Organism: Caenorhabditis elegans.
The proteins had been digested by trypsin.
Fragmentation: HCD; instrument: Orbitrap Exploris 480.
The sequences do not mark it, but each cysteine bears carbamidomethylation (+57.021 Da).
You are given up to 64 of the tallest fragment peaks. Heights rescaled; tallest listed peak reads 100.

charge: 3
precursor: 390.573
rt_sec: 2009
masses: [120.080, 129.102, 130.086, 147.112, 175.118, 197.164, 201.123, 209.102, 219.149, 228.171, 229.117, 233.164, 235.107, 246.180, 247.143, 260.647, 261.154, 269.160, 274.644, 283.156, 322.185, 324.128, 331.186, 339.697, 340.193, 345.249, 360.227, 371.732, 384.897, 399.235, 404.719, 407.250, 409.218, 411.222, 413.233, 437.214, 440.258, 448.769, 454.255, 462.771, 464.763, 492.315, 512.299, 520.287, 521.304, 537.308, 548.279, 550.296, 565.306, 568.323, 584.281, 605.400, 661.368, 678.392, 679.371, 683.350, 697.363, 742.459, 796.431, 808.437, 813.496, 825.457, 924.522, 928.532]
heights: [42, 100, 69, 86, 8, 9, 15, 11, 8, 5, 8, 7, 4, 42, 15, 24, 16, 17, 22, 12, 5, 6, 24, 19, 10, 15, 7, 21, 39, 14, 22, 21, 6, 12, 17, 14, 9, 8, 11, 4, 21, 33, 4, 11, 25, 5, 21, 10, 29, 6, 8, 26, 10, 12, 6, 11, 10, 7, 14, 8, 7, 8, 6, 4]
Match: KLDAHLFVVK, probability 0.99
Modified residues: none; Molecular formula: C56H92N14O13; Monoisotopic mass: 1168.6968 Da; Share of listed intensity explained: 81%; Backbone bonds with an ion: 9 of 9; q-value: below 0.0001; Residues the ladder does not order: none
Fragment annotation:
129.10  y1-H2O
147.11  y1
130.09  y1-NH3
246.18  y2
120.08  Imm-F
384.90  precursor-NH3³⁺
492.32  y4
565.31  b5
605.40  y5
521.30  y9²⁺
331.19  b6-NH3²⁺
404.72  b7-NH3²⁺
274.64  b5-NH3²⁺
548.28  b5-NH3
371.73  y6²⁺
464.76  y8²⁺
407.25  y7²⁺
339.70  b6²⁺
413.23  b7²⁺
201.12  LD-CO internal
345.25  y3
247.14  FV internal
437.21  LDAH internal
283.16  b5²⁺
678.39  b6
411.22  b4-NH3
454.26  b8-NH3²⁺
209.10  AH internal
661.37  b6-NH3
219.15  FV-CO internal
825.46  b7
808.44  b7-NH3
229.12  LD internal
742.46  y6
813.50  y7
360.23  LFV internal
924.52  b8
324.13  DAH internal
537.31  a5
228.17  y2-H2O
322.19  AHL internal
928.53  y8
512.30  b9²⁺
462.77  b8²⁺